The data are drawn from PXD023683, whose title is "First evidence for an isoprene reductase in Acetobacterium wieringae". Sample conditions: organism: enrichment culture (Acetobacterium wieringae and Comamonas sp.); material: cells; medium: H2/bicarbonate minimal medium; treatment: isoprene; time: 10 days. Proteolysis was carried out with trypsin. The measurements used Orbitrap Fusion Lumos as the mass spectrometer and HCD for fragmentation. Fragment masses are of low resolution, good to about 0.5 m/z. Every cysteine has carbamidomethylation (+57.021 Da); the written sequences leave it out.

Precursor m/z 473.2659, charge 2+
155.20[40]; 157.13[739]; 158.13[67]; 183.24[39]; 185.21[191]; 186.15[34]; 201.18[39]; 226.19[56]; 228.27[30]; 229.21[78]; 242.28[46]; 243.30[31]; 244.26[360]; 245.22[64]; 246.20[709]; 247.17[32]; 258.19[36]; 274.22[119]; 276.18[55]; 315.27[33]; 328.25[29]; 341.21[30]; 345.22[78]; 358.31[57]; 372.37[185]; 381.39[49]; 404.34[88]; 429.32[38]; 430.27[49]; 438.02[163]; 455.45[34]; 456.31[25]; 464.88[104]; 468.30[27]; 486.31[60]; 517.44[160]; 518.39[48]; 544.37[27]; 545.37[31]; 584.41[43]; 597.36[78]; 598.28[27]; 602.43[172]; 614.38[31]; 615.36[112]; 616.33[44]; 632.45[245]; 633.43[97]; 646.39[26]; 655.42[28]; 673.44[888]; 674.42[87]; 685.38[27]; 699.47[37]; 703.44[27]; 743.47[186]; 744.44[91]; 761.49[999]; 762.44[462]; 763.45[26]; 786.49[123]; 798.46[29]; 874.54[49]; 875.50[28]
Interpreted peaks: 761.49 (y_6), 157.13 (a_2), 762.44 (y_6 M+1), 632.45 (y_5), 185.21 (b_2), 743.47 (y_6-18), 372.37 (y_6-18^2), 438.02 (y_7^2), 517.44 (y_4), 615.36 (y_5-17), 633.43 (y_5 M+1), 404.34 (y_3), 276.18 (y_2), 874.54 (y_7), 518.39 (y_4 M+1), 616.33 (y_5-17 M+1), 429.32 (b_4), 258.19 (y_2-18), 614.38 (y_5-18), 875.50 (y_7 M+1)
Proposed peptides:
1) AIEDLKEK | 99%
Mods: none
Formula: C41H72N10O15
Calculated monoisotopic mass: 944.5179 Da
Error: -0.6 ppm
Share of listed intensity explained: 49%
Observed mass: 944.517 Da
Residues the ladder does not order: E7-K8